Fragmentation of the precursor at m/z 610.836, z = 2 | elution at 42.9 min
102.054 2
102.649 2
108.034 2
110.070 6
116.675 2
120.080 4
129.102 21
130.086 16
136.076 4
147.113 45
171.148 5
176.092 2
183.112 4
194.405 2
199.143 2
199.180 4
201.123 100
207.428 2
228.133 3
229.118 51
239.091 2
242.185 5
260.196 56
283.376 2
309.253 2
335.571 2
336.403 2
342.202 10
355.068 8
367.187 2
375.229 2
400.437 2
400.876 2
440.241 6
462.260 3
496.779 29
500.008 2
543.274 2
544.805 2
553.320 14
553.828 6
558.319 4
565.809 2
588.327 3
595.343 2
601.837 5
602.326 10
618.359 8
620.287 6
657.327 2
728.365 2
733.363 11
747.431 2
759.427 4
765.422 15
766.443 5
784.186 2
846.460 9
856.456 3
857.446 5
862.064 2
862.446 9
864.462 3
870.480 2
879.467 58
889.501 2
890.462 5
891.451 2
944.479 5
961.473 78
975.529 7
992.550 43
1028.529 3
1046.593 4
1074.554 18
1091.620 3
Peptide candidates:
  DLLNFRSDLK (99%)
Intensity explained: 79%
Measured neutral mass: 1219.657 Da
Order not fixed by the main ion series: none
Peak identities:
120.08	imm. F
129.10	y1-H2O
130.09	y1-NH3
147.11	y1
201.12	a2
228.13	LN internal
229.12	b2
242.19	y2-H2O
260.20	y2
342.20	b3
375.23	y3
440.24	y7++
462.26	y4
496.78	y8++
544.81	y9-NH3++
553.32	y9++
601.84	p-H2O++
602.33	p-NH3++
618.36	y5
765.42	y6
862.45	y7-NH3
879.47	y7
961.47	b8
975.53	y8-NH3
992.55	y8
1074.55	b9

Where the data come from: The biological source of the sample is Homo sapiens. The sample was digested using trypsin. Fragmented using HCD.